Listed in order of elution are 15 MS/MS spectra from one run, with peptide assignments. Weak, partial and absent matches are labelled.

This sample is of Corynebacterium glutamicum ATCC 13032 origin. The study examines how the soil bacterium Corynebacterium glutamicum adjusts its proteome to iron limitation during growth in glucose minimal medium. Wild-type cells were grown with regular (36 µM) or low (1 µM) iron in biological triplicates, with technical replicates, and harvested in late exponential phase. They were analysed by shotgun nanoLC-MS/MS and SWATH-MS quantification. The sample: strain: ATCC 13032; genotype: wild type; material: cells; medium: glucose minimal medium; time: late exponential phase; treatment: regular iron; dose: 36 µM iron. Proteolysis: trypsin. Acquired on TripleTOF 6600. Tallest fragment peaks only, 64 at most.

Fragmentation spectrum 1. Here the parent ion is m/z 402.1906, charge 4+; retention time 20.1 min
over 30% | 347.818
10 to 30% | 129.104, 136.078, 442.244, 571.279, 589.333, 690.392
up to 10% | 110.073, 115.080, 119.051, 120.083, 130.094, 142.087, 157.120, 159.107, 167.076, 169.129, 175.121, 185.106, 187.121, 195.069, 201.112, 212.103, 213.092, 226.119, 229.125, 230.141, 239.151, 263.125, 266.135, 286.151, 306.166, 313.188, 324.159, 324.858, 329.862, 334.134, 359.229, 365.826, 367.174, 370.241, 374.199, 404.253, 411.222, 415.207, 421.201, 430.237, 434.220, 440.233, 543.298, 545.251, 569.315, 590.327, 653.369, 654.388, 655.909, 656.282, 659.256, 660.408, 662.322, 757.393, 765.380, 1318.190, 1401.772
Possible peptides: {"VRADEYDSVHQMR": "90%"}
Mods: none | Chemical formula: C66H104N22O23S | Theoretical neutral mass: 1604.7365 Da | Precursor mass error: -2.0 ppm | Cleavages seen: 6 of 12
Fragment ions: imm H (110.073), imm Y (136.078), y1 (175.121), b2-17 (239.151), b5^2 (286.151), y2 (306.166), y3 (434.220), b4 (442.244), b5 (571.279), y6 (757.393)

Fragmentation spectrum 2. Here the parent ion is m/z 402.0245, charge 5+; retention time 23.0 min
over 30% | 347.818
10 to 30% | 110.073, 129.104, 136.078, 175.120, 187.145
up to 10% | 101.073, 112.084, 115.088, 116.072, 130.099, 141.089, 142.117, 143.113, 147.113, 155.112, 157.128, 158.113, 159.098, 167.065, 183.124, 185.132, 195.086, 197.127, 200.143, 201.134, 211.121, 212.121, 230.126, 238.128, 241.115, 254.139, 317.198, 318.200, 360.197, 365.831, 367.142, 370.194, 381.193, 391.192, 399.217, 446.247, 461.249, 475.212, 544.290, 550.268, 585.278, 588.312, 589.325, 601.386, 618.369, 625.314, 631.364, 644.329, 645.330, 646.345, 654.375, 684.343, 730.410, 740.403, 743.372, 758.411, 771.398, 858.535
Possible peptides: {"IVKEIRPYVHSVGHSER": "90%"}
Mods: none | Chemical formula: C89H144N28O25 | Theoretical neutral mass: 2005.0857 Da | Precursor mass error: +0.2 ppm | Cleavages seen: 5 of 16
Fragment ions: imm H (110.073), imm Y (136.078), y1 (175.120), y3 (391.192), y5 (585.278), b10^2 (618.369), y11-18^2 (625.314), y6 (684.343)

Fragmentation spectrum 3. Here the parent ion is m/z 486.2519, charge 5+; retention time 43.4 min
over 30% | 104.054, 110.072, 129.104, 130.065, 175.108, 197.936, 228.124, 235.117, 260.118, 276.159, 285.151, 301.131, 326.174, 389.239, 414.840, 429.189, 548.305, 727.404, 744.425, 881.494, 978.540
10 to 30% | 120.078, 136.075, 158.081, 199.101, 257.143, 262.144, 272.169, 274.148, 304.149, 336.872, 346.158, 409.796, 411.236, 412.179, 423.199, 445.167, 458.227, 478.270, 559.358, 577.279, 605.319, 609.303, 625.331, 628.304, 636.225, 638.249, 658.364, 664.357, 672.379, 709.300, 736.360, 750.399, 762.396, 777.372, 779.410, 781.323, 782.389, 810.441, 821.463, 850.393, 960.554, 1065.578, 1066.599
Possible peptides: {"MAGVQYHPEVLHSPHGQAVLTR": "90%"}
Mods: none | Chemical formula: C107H167N33O30S | Theoretical neutral mass: 2426.2277 Da | Precursor mass error: -1.9 ppm | Cleavages seen: 6 of 21
Fragment ions: imm M (104.054), imm H (110.072), imm Y (136.075), int. QYH (429.189), y5 (559.358), y12^2 (658.364), y7-17 (727.404), y7 (744.425), y8 (881.494), y9-18 (960.554), y9 (978.540), y10 (1065.578)

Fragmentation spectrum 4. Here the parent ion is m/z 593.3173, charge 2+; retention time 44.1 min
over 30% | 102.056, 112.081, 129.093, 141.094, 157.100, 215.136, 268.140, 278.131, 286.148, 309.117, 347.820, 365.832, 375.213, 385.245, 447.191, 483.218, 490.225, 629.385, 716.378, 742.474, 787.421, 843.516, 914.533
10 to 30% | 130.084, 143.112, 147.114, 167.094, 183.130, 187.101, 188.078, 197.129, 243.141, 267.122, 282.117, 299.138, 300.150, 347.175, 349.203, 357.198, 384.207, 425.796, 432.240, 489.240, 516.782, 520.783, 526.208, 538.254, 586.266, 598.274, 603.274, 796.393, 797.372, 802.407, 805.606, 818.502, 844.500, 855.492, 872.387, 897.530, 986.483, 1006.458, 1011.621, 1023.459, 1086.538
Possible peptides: {"VGELAINGGPMK": "90%"}
Mods: none | Chemical formula: C51H88N14O16S | Theoretical neutral mass: 1184.6223 Da | Precursor mass error: -1.9 ppm | Cleavages seen: 7 of 11
Fragment ions: imm E (102.056), y1-17 (130.084), y1 (147.114), b2 (157.100), y3-18 (357.198), y3 (375.213), y4 (432.240), y5 (489.240), y6-17 (586.266), y7 (716.378), y8 (787.421)

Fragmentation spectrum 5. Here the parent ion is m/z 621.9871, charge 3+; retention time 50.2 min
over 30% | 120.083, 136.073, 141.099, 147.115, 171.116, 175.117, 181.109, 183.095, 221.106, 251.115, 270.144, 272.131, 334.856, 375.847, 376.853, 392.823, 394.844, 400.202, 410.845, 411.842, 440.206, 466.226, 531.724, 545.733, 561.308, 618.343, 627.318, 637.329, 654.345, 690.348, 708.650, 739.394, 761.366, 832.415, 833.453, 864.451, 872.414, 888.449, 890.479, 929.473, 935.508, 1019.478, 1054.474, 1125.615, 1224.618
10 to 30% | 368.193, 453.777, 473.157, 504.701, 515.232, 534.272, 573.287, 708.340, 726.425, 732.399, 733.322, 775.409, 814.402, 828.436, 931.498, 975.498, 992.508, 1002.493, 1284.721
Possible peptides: {"GVAHTLGLDAPAAEASVER": "90%"}
Mods: none | Chemical formula: C79H130N24O28 | Theoretical neutral mass: 1862.9486 Da | Precursor mass error: -4.9 ppm | Cleavages seen: 7 of 18
Fragment ions: y1 (175.117), y5 (561.308), b7-18 (618.343), y6 (690.348), y7 (761.366), y8-18 (814.402), y8 (832.415), b9 (864.451), y9 (929.473), b10 (935.508)

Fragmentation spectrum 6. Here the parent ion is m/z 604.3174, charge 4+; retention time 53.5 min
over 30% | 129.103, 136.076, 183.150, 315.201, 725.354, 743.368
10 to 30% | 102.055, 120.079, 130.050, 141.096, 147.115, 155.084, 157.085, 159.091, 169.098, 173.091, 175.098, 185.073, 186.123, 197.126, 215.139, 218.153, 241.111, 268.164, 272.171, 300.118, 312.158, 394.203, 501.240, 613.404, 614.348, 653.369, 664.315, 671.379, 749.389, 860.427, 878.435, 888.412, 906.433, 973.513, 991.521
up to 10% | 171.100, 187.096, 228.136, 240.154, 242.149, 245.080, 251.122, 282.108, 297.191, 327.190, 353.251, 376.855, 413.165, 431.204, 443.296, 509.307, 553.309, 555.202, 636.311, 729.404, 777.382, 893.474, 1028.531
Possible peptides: {"ELATRGDYLPSDESGPIGLKPAK": "90%"}
Mods: none | Chemical formula: C106H172N28O36 | Theoretical neutral mass: 2413.2489 Da | Precursor mass error: -3.5 ppm | Cleavages seen: 7 of 22
Fragment ions: a1 (102.055), y1-18 (129.103), imm Y (136.076), y1 (147.115), a2 (215.139), y2 (218.153), int. GPI (268.164), int. PSD-18 (282.108), y3-18 (297.191), int. PSD (300.118), y3 (315.201), y4 (443.296), b5-18 (553.309), y6 (613.404), b7-18 (725.354), b7 (743.368), a8 (878.435), b8-18 (888.412), b8 (906.433), y19-18^2 (991.521)

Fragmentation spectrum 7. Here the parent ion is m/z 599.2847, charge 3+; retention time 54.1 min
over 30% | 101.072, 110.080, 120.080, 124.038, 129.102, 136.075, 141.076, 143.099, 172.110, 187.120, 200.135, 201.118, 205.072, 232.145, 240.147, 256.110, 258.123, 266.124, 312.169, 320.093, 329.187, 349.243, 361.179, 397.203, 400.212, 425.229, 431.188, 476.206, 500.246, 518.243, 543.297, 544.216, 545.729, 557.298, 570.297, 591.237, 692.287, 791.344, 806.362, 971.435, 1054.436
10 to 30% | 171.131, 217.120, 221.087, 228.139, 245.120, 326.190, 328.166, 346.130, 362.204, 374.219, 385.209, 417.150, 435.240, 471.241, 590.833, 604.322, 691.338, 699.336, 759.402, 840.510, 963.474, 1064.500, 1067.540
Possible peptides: {"GM[Oxidation]DITVVTTAVTDDEGR": "90%"}
Mods: oxidation on M2 | Chemical formula: C72H122N20O31S | Theoretical neutral mass: 1794.8306 Da | Precursor mass error: +1.0 ppm | Cleavages seen: 7 of 16
Fragment ions: b3 (320.093), y3 (361.179), y4 (476.206), y5 (591.237), y6 (692.287), y7 (791.344), y10 (1064.500)

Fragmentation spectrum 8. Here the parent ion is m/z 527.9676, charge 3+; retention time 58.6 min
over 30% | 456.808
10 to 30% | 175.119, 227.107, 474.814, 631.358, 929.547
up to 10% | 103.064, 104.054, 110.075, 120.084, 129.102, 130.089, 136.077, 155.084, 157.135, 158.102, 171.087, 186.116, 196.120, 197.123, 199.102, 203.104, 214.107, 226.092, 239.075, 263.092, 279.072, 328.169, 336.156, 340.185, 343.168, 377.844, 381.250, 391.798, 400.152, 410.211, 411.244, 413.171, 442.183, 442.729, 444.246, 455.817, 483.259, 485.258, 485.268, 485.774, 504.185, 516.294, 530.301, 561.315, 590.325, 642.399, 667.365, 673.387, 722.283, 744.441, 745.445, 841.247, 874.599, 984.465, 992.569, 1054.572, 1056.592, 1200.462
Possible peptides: {"ALPELEGKLTGNAIR": "90%"}
Mods: none | Chemical formula: C69H120N20O22 | Theoretical neutral mass: 1580.8886 Da | Precursor mass error: -4.8 ppm | Cleavages seen: 5 of 14
Fragment ions: a2 (157.135), y1 (175.119), y5 (530.301), y6 (631.358), y7 (744.441), y9 (929.547)

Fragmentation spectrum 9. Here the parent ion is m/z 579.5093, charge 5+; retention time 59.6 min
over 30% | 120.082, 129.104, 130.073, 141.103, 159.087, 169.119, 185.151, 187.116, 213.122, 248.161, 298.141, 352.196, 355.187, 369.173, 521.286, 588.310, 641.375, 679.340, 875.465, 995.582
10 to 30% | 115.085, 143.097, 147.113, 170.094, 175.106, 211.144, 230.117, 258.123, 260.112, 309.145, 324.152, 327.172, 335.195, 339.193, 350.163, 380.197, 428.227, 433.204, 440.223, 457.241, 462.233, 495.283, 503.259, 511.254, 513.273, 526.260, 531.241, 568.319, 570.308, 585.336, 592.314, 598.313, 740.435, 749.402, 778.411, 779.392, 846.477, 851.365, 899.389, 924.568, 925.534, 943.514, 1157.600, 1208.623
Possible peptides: {"IRKQDVLAAANGEAAPAEAAAPVSAWSTK": "90%"}
Mods: none | Chemical formula: C126H205N37O41 | Theoretical neutral mass: 2892.5094 Da | Precursor mass error: +0.3 ppm | Cleavages seen: 11 of 28
Fragment ions: y1-18 (129.104), y1 (147.113), y2 (248.161), y3 (335.195), y4-18 (503.259), y5 (592.314), b5 (641.375), y6 (679.340), b6 (740.435), y7 (778.411), y8 (875.465), b8 (924.568), b9 (995.582)

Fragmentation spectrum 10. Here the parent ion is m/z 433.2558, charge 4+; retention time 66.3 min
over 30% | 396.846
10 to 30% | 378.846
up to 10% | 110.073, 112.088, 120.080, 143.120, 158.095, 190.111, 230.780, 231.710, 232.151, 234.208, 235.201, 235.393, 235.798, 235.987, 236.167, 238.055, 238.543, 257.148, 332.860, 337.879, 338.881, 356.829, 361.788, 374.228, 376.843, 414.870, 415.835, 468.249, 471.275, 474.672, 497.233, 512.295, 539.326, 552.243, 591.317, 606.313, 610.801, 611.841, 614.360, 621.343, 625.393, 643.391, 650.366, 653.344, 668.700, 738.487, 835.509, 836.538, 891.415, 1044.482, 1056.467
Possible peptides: {"VRTNPVLDPLLSIHR": "60%"}
Fragment ions: imm H (110.073), imm R-17 (112.088), b2-17^2 (120.080), y1-17 (158.095), b4 (471.275), y4 (512.295), b6-17 (650.366), y7 (835.509)

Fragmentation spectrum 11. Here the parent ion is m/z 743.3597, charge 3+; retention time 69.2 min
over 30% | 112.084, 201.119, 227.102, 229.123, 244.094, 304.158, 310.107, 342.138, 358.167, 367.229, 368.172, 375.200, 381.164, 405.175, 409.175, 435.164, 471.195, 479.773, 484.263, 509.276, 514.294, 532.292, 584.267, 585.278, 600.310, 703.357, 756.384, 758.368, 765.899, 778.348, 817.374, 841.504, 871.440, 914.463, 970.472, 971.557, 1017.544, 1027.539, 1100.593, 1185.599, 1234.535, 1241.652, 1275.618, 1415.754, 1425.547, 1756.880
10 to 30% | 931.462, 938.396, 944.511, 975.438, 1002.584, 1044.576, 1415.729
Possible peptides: {"VENEPEDLEEILGTERAER": "90%"}
Mods: none | Chemical formula: C92H150N26O38 | Theoretical neutral mass: 2227.0604 Da | Precursor mass error: -1.4 ppm | Cleavages seen: 6 of 18
Fragment ions: y2 (304.158), y3-17 (358.167), y3 (375.200), y13^2 (765.899), y8-17 (914.463), y9-17 (1027.539), y9 (1044.576), y12 (1415.754), y15 (1756.880)

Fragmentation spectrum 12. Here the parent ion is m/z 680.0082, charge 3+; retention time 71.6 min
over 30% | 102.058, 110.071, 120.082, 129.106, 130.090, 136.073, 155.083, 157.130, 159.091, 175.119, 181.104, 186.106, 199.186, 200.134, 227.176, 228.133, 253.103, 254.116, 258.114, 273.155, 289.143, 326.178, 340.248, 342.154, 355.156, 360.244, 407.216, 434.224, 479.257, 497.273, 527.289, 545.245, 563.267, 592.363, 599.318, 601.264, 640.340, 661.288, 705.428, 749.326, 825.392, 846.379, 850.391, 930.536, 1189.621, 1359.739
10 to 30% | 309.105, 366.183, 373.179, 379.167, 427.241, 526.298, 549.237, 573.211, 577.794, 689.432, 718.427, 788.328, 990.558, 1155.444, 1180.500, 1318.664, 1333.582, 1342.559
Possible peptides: {"LILLHDPGAEETWEGAMR": "90%"}
Mods: none | Chemical formula: C90H140N24O28S | Theoretical neutral mass: 2036.9990 Da | Precursor mass error: +1.9 ppm | Cleavages seen: 8 of 17
Fragment ions: imm H (110.071), imm W (159.091), y1 (175.119), b2 (227.176), y4 (434.224), y5-18 (545.245), y5 (563.267), b6 (705.428), y6 (749.326), y7 (850.391), b9 (930.536), y12 (1333.582)

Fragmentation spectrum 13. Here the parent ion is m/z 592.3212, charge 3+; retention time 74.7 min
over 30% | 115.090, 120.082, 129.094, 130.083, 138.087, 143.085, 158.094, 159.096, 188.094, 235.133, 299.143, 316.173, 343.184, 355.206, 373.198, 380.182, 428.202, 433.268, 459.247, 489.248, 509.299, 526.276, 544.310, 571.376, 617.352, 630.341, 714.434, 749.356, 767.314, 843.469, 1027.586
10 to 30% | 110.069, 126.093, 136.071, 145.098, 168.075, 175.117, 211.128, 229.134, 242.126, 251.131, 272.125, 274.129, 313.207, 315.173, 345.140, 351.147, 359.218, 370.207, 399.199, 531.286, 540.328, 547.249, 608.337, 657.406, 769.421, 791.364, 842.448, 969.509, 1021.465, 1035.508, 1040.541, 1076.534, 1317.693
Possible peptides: {"AAAAFGSATALEGLQQLR": "90%"}
Mods: none | Chemical formula: C77H127N23O25 | Theoretical neutral mass: 1773.9373 Da | Precursor mass error: +2.5 ppm | Cleavages seen: 7 of 17
Fragment ions: imm F (120.082), y1-17 (158.094), y1 (175.117), b6 (489.248), y4 (544.310), y5 (657.406), y6 (714.434), y7 (843.469), y9 (1027.586)

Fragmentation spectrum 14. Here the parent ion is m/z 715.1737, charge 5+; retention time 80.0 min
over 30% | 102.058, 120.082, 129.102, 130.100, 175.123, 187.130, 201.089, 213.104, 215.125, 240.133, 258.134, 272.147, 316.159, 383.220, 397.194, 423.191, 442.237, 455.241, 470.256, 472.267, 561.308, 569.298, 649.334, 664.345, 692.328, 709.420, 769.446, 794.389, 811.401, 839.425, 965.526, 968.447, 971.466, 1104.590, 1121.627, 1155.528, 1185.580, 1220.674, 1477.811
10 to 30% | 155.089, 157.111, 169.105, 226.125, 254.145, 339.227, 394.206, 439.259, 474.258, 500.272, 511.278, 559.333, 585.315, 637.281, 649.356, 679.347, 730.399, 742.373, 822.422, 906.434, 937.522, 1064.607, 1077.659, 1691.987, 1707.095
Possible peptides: {"RLSDYGFEASGIAEAVDVTLEKVPANNPRPVTR": "60%"}
Fragment ions: imm F (120.082), y10^2 (561.308), b6 (692.328), y13-18^2 (730.399), b8 (968.447), y10-17 (1104.590), y10 (1121.627), y11 (1220.674), y13 (1477.811), y15 (1691.987)

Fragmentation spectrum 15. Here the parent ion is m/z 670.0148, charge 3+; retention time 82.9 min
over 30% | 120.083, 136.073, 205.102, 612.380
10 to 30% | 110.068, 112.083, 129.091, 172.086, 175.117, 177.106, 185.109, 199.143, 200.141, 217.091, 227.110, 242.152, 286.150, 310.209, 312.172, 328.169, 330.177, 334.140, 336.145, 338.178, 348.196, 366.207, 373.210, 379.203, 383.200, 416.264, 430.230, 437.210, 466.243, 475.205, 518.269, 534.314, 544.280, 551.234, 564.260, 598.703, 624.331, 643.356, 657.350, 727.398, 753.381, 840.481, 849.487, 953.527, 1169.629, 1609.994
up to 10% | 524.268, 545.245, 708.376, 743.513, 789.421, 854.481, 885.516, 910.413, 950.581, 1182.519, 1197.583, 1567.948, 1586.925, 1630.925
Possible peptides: {"GFELATGYSELIDPVIQR": "90%"}
Mods: none | Chemical formula: C91H142N22O29 | Theoretical neutral mass: 2007.0313 Da | Precursor mass error: -4.3 ppm | Cleavages seen: 8 of 17
Fragment ions: imm F (120.083), imm Y (136.073), y1 (175.117), y2-17 (286.150), int. PVI (310.209), b3 (334.140), y3 (416.264), b5 (518.269), y5 (612.380), y6 (727.398), y7 (840.481), y10 (1169.629)